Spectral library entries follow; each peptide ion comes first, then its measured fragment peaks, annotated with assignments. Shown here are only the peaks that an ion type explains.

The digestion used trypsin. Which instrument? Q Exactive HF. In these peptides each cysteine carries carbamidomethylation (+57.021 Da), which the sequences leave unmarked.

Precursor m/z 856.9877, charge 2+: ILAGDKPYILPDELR
136.076 | 19% immonium Y
158.093 | 4% y1-NH3
175.119 | 35% y1
199.181 | 63% a2
227.176 | 60% b2
242.150 | 13% internal-LAG
244.093 | 8% internal-AGD
288.203 | 34% y2
298.212 | 11% b3
301.151 | 13% internal-GDK
342.131 | 4% internal-PDE
357.178 | 19% internal-LAGD
372.189 | 20% internal-AGDK
374.208 | 7% internal-PYI
417.247 | 27% y3
470.262 | 21% b5
487.294 | 6% internal-PYIL
598.360 | 9% b6
612.307 | 6% y5-NH3
622.359 | 5% y10++
629.328 | 40% y5
742.412 | 24% y6
848.484 | 5% prec-NH3++
848.979 | 7% prec-NH3++ isotope
971.567 | 6% b9
972.565 | 6% b9 isotope
1018.568 | 8% y8
1115.611 | 100% y9
1243.711 | 4% y10
1486.791 | 5% y13
ID confidence: firm

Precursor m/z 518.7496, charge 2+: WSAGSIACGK
84.082 | 18% immonium K-NH3
86.097 | 47% immonium L/I
129.103 | 21% y1-H2O
130.086 | 9% y1-NH3
147.113 | 17% y1
159.092 | 100% immonium W
204.135 | 17% y2
246.125 | 9% a2
256.108 | 6% b2-H2O
258.145 | 8% internal-GSI
274.119 | 8% b2
364.165 | 23% y3
435.203 | 30% y4
548.287 | 10% y5
635.317 | 6% y6
692.339 | 19% y7
763.377 | 26% y8
850.412 | 27% y9
ID confidence: firm

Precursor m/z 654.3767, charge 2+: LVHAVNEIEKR
102.055 | 2% immonium E
110.072 | 70% immonium H
175.119 | 20% y1
181.108 | 7% internal-HA-CO
185.165 | 16% a2
209.104 | 31% internal-HA
213.160 | 3% b2
237.135 | 5% internal-VH
258.146 | 3% internal-EK
303.214 | 21% y2
308.172 | 9% internal-VHA
332.209 | 6% b3-H2O
350.219 | 40% b3
393.260 | 2% a4
421.257 | 14% b4
432.258 | 3% y3
479.771 | 3% y8++
520.328 | 4% b5
539.296 | 5% y9-H2O++
539.788 | 8% y9-NH3++
545.343 | 6% y4
548.300 | 100% y9++
597.837 | 7% y10++
645.866 | 4% prec-NH3++
674.382 | 4% y5
763.416 | 3% b7
771.403 | 3% y6-NH3
788.428 | 24% y6
887.499 | 42% y7
941.504 | 4% y8-NH3
958.534 | 55% y8
1078.561 | 2% y9-NH3
1095.595 | 14% y9
ID confidence: firm